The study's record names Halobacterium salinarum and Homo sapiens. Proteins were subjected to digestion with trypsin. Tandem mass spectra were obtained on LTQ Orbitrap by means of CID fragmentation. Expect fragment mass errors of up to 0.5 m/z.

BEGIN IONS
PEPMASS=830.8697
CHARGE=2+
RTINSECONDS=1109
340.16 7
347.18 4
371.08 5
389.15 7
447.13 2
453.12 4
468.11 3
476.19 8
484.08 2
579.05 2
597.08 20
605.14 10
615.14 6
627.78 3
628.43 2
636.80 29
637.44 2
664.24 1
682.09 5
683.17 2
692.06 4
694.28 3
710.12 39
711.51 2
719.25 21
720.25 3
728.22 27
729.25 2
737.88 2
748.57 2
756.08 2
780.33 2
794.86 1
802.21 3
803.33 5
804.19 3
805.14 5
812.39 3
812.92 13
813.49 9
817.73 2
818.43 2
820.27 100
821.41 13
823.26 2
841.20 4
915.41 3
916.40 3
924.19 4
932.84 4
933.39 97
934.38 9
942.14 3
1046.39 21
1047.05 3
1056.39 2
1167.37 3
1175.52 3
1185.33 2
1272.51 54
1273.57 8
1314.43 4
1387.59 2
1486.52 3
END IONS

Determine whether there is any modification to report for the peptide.
None.

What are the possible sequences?
EGSDPEIITNEEGDR 99%

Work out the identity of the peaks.
ion	m/z
y3	347.18
b4-H2O	371.08
b4	389.15
b5-H2O	468.11
y4	476.19
b6-H2O	597.08
y5	605.14
b6	615.14
y11-H2O++	627.78
y11++	636.80
y12++	694.28
b7-H2O	710.12
y6	719.25
y6 M+1	720.25
b7	728.22
b7 M+1	729.25
y13++	737.88
y7-H2O	802.21
y7-NH3	803.33
y7-NH3 M+1	804.19
y7	820.27
y7 M+1	821.41
b8-H2O	823.26
b8	841.20
y8-H2O	915.41
y8	933.39
y8 M+1	934.38
y9	1046.39
b10	1056.39
b11-H2O	1167.37
y10	1175.52
y11	1272.51
y11 M+1	1273.57
b12	1314.43
y12	1387.59
b14	1486.52

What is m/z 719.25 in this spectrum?
The identity of the m/z 719.25 peak is y6: the last 6 residues (NEEGDR), charge 1+.

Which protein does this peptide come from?
Chaperone protein DnaK (dnaK, Q9HRY2, Halobacterium salinarum), residues 22 to 36.

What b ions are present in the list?
b4, b6, b7, b8, b10, b12 and b14.

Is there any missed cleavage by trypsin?
Count: 0.